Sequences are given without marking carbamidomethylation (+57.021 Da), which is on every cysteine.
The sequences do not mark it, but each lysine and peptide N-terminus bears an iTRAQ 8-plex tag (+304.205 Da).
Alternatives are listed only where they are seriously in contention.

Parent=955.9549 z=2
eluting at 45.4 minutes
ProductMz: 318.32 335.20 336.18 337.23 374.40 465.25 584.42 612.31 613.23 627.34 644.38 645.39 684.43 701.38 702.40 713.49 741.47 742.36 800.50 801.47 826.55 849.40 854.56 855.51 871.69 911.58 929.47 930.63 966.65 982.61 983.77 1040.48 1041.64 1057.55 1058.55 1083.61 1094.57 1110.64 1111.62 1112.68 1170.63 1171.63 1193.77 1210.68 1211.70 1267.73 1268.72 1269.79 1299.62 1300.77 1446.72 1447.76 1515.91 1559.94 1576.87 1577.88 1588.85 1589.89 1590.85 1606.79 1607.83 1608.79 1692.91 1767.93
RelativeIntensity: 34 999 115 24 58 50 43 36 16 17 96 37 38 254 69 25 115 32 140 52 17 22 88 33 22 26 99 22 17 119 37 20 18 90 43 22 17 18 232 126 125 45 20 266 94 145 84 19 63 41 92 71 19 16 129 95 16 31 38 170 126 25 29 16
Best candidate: CFELQEVGPPDCR, probability 0.99
Molecular formula: C74[13C]7H127N22[15N]O26S2
Error: -0.9 ppm
Share of listed intensity explained: 83%
Bonds covered: 9 of 12
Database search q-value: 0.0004
Source protein: Autotaxin (Enpp2, Q64610)
Protein positions: 62-74
Observed mass: 1909.895 Da
Explained peaks: y2-17 (318.32); y2 (335.20); a2 (584.42); b2 (612.31); b2 isotope (613.23); y5-17 (627.34); y5 (644.38); y5 isotope (645.39); y6-17 (684.43); y6 (701.38); y6 isotope (702.40); a3 (713.49); b3 (741.47); b3 isotope (742.36); y7 (800.50); y7 isotope (801.47); a4 (826.55); b4 (854.56); b4 isotope (855.51); y8-18 (911.58); y8 (929.47); y8 isotope (930.63); b5 (982.61); b5 isotope (983.77); y9-17 (1040.48); y9 (1057.55); y9 isotope (1058.55); a6 (1083.61); b6-17 (1094.57); b6 (1111.62); b6 isotope (1112.68); y10 (1170.63); y10 isotope (1171.63); b7-17 (1193.77); b7 (1210.68); b7 isotope (1211.70); b8 (1267.73); b8 isotope (1268.72); y11 (1299.62); y11 isotope (1300.77); y12 (1446.72); y12 isotope (1447.76); b11 (1576.87); b11 isotope (1577.88)

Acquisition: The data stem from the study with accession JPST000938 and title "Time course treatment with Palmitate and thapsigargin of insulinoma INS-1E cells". Sample species: Rattus rattus. Recorded for this sample: material: INS-1E insulinoma cells; strain: INS-1E. Proteins were cut into peptides with trypsin. Mass spectrometer LTQ Orbitrap Velos, fragmentation CID. Fragment m/z values are accurate only to about 0.5.